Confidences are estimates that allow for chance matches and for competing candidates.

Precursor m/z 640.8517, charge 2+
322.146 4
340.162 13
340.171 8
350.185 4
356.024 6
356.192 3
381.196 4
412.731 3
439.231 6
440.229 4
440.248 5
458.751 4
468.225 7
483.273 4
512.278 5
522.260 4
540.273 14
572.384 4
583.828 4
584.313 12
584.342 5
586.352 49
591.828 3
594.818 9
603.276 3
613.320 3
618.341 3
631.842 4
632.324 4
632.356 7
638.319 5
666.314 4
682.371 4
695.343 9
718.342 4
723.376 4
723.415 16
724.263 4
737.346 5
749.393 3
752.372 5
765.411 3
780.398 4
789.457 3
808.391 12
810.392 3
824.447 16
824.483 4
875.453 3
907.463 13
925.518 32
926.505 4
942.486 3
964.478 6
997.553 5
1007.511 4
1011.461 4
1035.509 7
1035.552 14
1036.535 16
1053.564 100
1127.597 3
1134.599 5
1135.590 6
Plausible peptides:
- [Carbamidomethyl]-GLGATTHPTAAVK - 75%
Neutral mass: 1279.689 Da
Identified fragments: 586.352 -> y6 | 723.415 -> y7 +H | 824.447 -> y8 +T | 412.731 -> y8(2+) | 925.518 -> y9 +T | 1053.564 -> y11 +GA | 583.828 -> y12(2+) +L | 356.192 -> b4 | 695.343 -> b7 +TTH | 964.478 -> b10 +PTA | 1035.509 -> b11 +A | 1134.599 -> b12 +V | 1035.552 -> y11-18 | 1036.535 -> y11-17 | 439.231 -> b5-18 | 540.273 -> b6-18 | 631.842 -> precursor-18(2+) | 340.162 -> int(TTH) | 440.248 -> int(PTAAV)

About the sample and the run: Organism(s): Mus musculus. Recorded for this sample: material: sperm; genotype: wild type; extract: urea lysate, trypsin digest. Proteins were digested with trypsin. Analysis was carried out on timsTOF Pro.